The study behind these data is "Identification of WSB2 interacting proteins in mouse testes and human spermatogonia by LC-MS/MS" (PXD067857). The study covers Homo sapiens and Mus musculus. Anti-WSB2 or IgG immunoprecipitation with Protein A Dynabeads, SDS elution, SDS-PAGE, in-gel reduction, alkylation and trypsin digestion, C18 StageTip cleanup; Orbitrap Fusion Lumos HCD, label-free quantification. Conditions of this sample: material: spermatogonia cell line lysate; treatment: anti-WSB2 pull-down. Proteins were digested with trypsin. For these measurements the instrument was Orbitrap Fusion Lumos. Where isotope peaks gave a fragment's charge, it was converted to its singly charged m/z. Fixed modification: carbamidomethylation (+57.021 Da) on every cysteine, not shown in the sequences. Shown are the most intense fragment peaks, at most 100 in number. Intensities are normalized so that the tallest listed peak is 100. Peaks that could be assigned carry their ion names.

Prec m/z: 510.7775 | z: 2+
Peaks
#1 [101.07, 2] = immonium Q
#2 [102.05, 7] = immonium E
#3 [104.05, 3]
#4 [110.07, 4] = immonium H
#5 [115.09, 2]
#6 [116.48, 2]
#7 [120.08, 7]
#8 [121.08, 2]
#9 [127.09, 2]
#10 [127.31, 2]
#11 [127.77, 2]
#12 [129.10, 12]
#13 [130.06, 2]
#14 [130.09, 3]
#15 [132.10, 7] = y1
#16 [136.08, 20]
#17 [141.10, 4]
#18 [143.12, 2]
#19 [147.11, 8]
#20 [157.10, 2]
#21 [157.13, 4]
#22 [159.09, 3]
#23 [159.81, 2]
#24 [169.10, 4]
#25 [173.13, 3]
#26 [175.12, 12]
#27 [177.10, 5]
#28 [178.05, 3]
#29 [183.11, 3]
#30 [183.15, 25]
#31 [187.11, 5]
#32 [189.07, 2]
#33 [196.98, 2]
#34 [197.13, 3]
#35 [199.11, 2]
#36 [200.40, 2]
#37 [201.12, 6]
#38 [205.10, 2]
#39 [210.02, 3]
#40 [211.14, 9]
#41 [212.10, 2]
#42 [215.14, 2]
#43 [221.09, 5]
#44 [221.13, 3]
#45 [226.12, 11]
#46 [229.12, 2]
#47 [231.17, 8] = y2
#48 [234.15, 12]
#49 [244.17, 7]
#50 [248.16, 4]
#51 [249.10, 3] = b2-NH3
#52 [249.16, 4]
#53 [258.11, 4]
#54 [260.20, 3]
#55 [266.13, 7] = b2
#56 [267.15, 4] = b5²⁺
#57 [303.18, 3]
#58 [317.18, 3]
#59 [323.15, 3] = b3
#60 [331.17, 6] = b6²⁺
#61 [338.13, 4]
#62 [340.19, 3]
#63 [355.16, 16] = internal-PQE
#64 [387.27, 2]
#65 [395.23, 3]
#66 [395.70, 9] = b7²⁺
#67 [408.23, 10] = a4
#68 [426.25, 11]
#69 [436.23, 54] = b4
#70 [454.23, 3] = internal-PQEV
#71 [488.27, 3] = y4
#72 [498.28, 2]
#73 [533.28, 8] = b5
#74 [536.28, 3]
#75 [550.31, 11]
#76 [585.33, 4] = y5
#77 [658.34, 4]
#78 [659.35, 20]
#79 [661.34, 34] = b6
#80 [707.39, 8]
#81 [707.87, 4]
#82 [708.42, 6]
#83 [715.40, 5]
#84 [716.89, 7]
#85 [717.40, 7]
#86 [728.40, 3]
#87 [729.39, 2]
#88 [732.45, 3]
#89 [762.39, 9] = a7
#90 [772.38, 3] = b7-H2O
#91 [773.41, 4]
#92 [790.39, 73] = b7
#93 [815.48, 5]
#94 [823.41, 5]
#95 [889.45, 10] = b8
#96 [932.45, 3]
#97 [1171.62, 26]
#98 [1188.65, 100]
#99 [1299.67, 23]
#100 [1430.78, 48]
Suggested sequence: HQGLPQEVL
P(correct): 99%
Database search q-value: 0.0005 | Source protein: Alpha-S1-casein (CSN1S1, P02662) | Termini: one end was not made by the enzyme